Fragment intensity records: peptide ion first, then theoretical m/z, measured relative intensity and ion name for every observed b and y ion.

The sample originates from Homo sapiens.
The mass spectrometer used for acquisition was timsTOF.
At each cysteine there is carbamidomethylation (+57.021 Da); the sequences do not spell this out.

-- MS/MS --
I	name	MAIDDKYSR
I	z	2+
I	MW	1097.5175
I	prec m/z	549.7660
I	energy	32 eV
"Peak","Product m/z","intensity","assignment"
"1","203.085","800","b2"
"2","425.214","243","y3"
"3","553.309","423","y4"
"4","668.336","999","y5"
"5","783.363","647","y6"
"6","896.447","711","y7"
"7","967.484","448","y8"

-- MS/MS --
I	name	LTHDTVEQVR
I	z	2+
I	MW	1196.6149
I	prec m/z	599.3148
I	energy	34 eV
"Peak","Product m/z","intensity","assignment"
"1","568.273","343","b5"
"2","630.357","583","y5"
"3","667.341","656","b6"
"4","731.405","739","y6"
"5","846.432","999","y7"

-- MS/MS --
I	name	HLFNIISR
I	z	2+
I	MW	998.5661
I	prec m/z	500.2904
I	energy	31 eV
"Peak","Product m/z","intensity","assignment"
"1","251.150","705","b2"
"2","375.235","923","y3"
"3","512.262","395","b4"
"4","602.362","621","y5"
"5","625.346","453","b5"
"6","749.430","999","y6"
"7","862.515","865","y7"

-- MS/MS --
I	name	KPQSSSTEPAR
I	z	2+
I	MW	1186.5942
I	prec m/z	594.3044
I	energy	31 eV
"Peak","Product m/z","intensity","assignment"
"1","226.155","740","b2"
"2","343.209","805","y3"
"3","660.331","259","y6"
"4","747.363","302","y7"
"5","834.395","999","y8"
"6","845.400","194","b8"
"7","962.454","597","y9"
"8","1059.506","345","y10"

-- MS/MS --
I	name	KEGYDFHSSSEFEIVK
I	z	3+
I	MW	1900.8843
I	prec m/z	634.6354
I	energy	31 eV
"Peak","Product m/z","intensity","assignment"
"1","359.265","363","y3"
"2","439.196","102","b7++"
"3","482.712","705","b8++"
"4","488.308","999","y4"
"5","581.791","577","y10++"
"6","593.257","235","b5"
"7","634.265","331","b11++"
"8","655.325","171","y11++"
"9","707.799","449","b12++"
"10","740.325","208","b6"
"11","764.419","102","y6"
"12","772.320","572","b13++"
"13","822.881","470","y14++"
"14","828.862","422","b14++"
"15","851.451","139","y7"
"16","877.384","272","b7"
"17","887.402","491","y15++"
"18","938.483","171","y8"
"19","964.416","208","b8"
"20","1025.515","556","y9"
"21","1162.574","171","y10"

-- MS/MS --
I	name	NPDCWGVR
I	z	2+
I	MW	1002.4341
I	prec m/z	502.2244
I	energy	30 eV
"Peak","Product m/z","intensity","assignment"
"1","331.209","999","y3"
"2","487.161","711","b4"
"3","517.288","838","y4"
"4","677.319","872","y5"
"5","792.346","466","y6"
"6","829.330","364","b7"
"7","889.398","288","y7"

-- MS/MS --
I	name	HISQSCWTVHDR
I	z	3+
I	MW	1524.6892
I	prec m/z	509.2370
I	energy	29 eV
"Peak","Product m/z","intensity","assignment"
"1","251.150","384","b2"
"2","263.640","953","y4++"
"3","290.146","277","y2"
"4","407.204","269","y6++"
"5","427.205","400","y3"
"6","466.241","69","b4"
"7","526.273","999","y4"
"8","553.273","415","b5"
"9","627.321","722","y5"
"10","713.304","323","b6"
"11","813.400","676","y6"
"12","973.431","423","y7"

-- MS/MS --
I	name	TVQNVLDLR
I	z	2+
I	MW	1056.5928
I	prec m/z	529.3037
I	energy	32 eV
"Peak","Product m/z","intensity","assignment"
"1","288.203","540","y2"
"2","403.230","999","y3"
"3","615.382","303","y5"
"4","729.425","777","y6"
"5","857.484","318","y7"

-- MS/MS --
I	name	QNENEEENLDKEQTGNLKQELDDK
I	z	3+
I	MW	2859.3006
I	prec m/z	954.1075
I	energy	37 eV
"Peak","Product m/z","intensity","assignment"
"1","262.140","831","y2"
"2","580.301","999","y10++"
"3","619.293","651","y5"
"4","759.376","449","y13++"
"5","823.423","202","y14++"
"6","875.447","471","y7"
"7","880.937","438","y15++"
"8","1123.543","561","y19++"
"9","1159.595","449","y10"

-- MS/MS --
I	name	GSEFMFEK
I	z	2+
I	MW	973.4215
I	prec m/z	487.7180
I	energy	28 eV
"Peak","Product m/z","intensity","assignment"
"1","276.155","353","y2"
"2","423.224","713","y3"
"3","554.264","846","y4"
"4","701.333","999","y5"
"5","830.375","806","y6"
"6","917.407","280","y7"

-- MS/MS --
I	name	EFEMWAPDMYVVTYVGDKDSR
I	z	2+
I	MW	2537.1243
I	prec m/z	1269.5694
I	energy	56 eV
"Peak","Product m/z","intensity","assignment"
"1","377.178","648","y3"
"2","406.161","404","b3"
"3","505.273","701","y4"
"4","677.321","574","y6"
"5","723.281","489","b5"
"6","794.318","839","b6"
"7","1139.569","999","y10"
"8","1399.570","96","b11"

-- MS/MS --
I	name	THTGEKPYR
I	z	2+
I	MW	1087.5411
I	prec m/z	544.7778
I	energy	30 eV
"Peak","Product m/z","intensity","assignment"
"1","239.114","999","b2"
"2","526.226","593","b5"
"3","563.330","353","y4"
"4","749.394","473","y6"
"5","850.442","493","y7"

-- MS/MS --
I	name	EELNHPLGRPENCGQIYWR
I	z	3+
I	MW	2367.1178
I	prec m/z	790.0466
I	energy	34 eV
"Peak","Product m/z","intensity","assignment"
"1","372.177","458","b3"
"2","623.278","752","b5"
"3","768.362","987","y12++"
"4","873.431","999","y14++"
"5","941.960","799","y15++"